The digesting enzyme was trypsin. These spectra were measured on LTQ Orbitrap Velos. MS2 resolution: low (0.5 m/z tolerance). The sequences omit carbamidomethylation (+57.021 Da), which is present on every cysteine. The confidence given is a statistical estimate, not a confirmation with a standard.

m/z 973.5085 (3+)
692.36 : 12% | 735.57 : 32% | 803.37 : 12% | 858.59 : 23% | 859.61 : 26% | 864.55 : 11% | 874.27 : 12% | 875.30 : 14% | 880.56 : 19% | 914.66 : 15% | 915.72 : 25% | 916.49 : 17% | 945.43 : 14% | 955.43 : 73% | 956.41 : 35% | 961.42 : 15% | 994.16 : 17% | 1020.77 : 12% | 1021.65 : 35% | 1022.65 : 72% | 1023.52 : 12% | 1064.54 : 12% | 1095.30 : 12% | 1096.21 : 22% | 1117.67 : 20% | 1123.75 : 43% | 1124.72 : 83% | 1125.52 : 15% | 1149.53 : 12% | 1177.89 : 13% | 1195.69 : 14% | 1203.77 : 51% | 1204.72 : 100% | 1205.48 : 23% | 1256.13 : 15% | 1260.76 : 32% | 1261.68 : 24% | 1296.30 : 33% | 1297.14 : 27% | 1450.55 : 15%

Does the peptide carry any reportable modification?
Yes, the following: a heavy SILAC label on K27.

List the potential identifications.
YYALCGFGGVLSCGLTHTAVVPLDLVK[+8.0142] 99%

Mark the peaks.
y6 = 692.36, y16²⁺ = 859.61, b7 = 875.30, y9 or a9 = 961.42, y19²⁺ = 994.16, y20²⁺ = 1022.65, b20²⁺ = 1064.54, y21²⁺ = 1096.21, y22²⁺ = 1124.72, y23-H2O²⁺ = 1195.69, y23²⁺ = 1204.72

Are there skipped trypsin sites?
No missed cleavages.

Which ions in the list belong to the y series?
y6, y16, y19, y20, y21, y22 and y23.

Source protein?
Isoform B of Solute carrier family 25 member 3 (SLC25A3, Q00325-2), residues 63 to 89.